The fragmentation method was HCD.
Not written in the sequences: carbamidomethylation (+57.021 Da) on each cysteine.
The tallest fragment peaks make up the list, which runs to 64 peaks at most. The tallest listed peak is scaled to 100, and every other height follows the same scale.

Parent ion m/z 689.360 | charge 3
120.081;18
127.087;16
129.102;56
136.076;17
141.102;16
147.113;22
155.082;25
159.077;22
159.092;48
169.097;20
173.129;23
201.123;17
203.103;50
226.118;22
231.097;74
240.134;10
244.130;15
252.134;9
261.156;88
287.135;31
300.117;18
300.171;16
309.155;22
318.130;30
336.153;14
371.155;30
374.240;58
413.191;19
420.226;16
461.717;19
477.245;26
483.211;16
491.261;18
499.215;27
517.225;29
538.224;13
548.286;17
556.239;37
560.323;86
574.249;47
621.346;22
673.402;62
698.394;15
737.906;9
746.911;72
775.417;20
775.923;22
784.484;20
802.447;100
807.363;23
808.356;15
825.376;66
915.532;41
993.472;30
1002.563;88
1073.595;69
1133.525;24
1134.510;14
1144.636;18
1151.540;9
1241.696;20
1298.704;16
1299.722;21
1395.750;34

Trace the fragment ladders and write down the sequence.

At charge 3+, a precursor m/z of 689.360 gives a neutral mass of 2065.058 Da.

We read the y series from the C-terminus, starting from water plus a proton (19.018):
y1 147.113: +128.095 = K
y2 261.156: +114.043 = N
y3 374.240: +113.084 = L/I
y4 560.323: +186.083 = W
y5 673.402: +113.079 = L/I
y6 802.447: +129.045 = E
y7 915.532: +113.085 = L/I
y8 1002.563: +87.031 = S
y9 1073.595: +71.032 = A
y10 1144.636: +71.041 = A
y11 1241.696: +97.060 = P
y12 1298.704: +57.008 = G
y13 1395.750: +97.046 = P
Mass difference, last y ion to MH+: 670.32 = a gap (residues unknown)

Series: b; read from: N-terminus; start: a proton (1.007):
b2 231.097: +230.090 = a gap that could be E + T, or M + V
b3 318.130: +87.033 = S
b5 517.225: +199.095 = a gap that could be A + Q
b6 574.249: +57.024 = G
b ion 825.376: +251.127 = a gap (residues unknown)
b ion 993.472: +168.096 = a gap that could be A + P
b ion 1151.540: +158.068 = a gap that could be A + S, or G + T

Between the cleavages of b 574.249 and y 1395.750, by the precursor mass: 97.07 = P

Reading, N- to C-terminus: <230.090>S<199.095>GPPGPAASLELWLNK (unresolved stretches are given as masses). I and L are not distinguished.

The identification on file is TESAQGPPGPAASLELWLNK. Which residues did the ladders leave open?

230.090 = TE (calculated 230.090)
199.095 = AQ (calculated 199.096)
Calculated mass 2065.048 Da; observed 2065.058 Da.

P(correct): 0.99
Peak labels:
* 802.447 = y6
* 1002.563 = y8
* 261.156 = y2
* 560.323 = y4
* 231.097 = b2
* 746.911 = y14^2
* 1073.595 = y9
* 825.376 = b9
* 673.402 = y5
* 374.240 = y3
* 129.102 = y1-18
* 203.103 = a2
* 159.092 = Imm-W
* 574.249 = b6
* 915.532 = y7
* 556.239 = b6-18
* 1395.750 = y13
* 287.135 = internal-SAQ
* 993.472 = b11
* 318.130 = b3
* 371.155 = b4-18
* 517.225 = b5
* 499.215 = b5-18
* 155.082 = internal-GP
* 1133.525 = b13-18
* 173.129 = internal-SL-28
* 807.363 = b9-18
* 309.155 = internal-GPPG
* 147.113 = y1
* 775.923 = y15^2 isotope
* 621.346 = y11^2
* 159.077 = internal-SA
* 226.118 = internal-GPA
* 169.097 = internal-PA
* 1241.696 = y11
* 775.417 = y15^2
* 300.117 = b3-18
* 1144.636 = y10
* 491.261 = internal-PPGPAA
* 201.123 = internal-SL
* 420.226 = internal-PPGPA
* 300.171 = internal-LW
* 127.087 = internal-GP-28
* 1298.704 = y12
* 141.102 = internal-PA-28
* 808.356 = b9-17
* 698.394 = y13^2
* 244.130 = y2-17
* 1134.510 = b13-17
* 240.134 = internal-PAA
* 1151.540 = b13
* 252.134 = internal-GPP
* 737.906 = y14-18^2